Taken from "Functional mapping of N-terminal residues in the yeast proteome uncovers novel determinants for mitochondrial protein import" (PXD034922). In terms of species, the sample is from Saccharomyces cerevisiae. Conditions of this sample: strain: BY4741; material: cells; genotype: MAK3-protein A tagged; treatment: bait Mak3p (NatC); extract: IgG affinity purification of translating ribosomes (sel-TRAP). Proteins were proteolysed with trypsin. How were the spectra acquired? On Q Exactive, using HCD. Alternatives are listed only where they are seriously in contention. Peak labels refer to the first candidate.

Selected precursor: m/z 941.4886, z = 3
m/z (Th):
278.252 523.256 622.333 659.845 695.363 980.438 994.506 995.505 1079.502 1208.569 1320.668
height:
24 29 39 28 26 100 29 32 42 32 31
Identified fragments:
980.438 → y(9)+
1079.502 → y(10)+
523.256 → b(5)+
622.333 → b(6)+
994.506 → b(10)+
659.845 → b(13)++
695.363 → b(14)++
995.505 → b(10)+ isotope
Likeliest peptide: SIQGHVPGFAPNLAIIQVGNRPDSATY (highly likely)
Precursor error: -2.5 ppm | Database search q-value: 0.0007 | Taxon: Saccharomyces cerevisiae | Neutral mass: 2821.444 Da | Stretches of unproven order: S1-H5, P7-A10, P11-L13, I15-Q17, G19-Y27